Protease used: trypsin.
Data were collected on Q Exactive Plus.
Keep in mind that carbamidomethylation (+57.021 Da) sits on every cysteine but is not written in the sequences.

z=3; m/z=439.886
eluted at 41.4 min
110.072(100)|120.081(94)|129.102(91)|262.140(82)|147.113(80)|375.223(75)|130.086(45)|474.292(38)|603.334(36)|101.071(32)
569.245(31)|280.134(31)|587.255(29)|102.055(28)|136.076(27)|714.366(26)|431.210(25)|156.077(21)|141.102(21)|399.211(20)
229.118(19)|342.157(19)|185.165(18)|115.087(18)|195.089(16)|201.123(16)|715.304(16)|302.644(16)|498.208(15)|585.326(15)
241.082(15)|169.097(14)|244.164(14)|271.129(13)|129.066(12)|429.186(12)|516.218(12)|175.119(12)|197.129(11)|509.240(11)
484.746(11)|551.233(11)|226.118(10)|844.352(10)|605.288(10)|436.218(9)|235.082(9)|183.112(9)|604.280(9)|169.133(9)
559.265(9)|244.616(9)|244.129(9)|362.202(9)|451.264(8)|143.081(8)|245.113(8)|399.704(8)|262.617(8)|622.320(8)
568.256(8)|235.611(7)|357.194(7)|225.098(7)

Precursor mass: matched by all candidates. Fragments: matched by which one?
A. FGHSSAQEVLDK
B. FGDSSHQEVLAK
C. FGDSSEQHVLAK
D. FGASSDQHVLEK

FGHSSAQEVLDK, choice A. Series b and y, matched ions: 11 for A, 1 for B, 1 for C and 1 for D.

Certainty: almost certain
Annotation:
147.113  y1
262.140  y2
375.223  y3
474.292  y4
603.334  y5
342.157  b3
429.186  b4
516.218  b5
587.255  b6
715.304  b7
844.352  b8
129.102  y1-H2O
130.086  y1-NH3
244.129  y2-H2O
245.113  y2-NH3
585.326  y5-H2O
714.366  y6-NH3
357.194  y6-H2O++
498.208  b5-H2O
569.245  b6-H2O
559.265  a6
195.089  internal GH
201.123  internal EV-CO
225.098  internal HS
229.118  internal EV
101.071  immonium Q
102.055  immonium E
110.072  immonium H
120.081  immonium F